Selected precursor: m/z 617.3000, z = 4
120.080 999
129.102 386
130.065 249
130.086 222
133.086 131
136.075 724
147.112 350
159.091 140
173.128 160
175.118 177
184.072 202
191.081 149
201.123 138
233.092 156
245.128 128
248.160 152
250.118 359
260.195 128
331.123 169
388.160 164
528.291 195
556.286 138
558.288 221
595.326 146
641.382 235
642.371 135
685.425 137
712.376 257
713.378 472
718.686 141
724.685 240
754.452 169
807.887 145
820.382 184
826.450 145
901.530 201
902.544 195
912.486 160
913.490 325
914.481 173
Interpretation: NYQFDFLRPQHSLFN(+0.98)YFTK
Confidence: 85%
Other candidates: anything else (15%)
Elemental formula: C118H160N28O31 | Calculated mass: 2465.1804 Da | Bond coverage: 4 of 18 | Protein: Splicing factor 3A subunit 1 (SF3A1, Q15459) | Organism: Homo sapiens
Assigned peaks: 120.080 -> imm F, 129.102 -> y1-H2O, 130.086 -> y1-NH3, 136.075 -> imm Y, 147.112 -> y1, 248.160 -> y2, 250.118 -> a2, 388.160 -> b3-H2O, 558.288 -> y4, 820.382 -> y6

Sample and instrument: The material is from Homo sapiens. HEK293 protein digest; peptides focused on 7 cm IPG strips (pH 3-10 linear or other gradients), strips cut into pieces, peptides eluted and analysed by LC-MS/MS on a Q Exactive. Sample details: run type: fraction series; strain: HEK293; material: cells; dose: 1 mg peptide; fraction: 04. Proteins were digested with trypsin. Peptide fragmentation: HCD.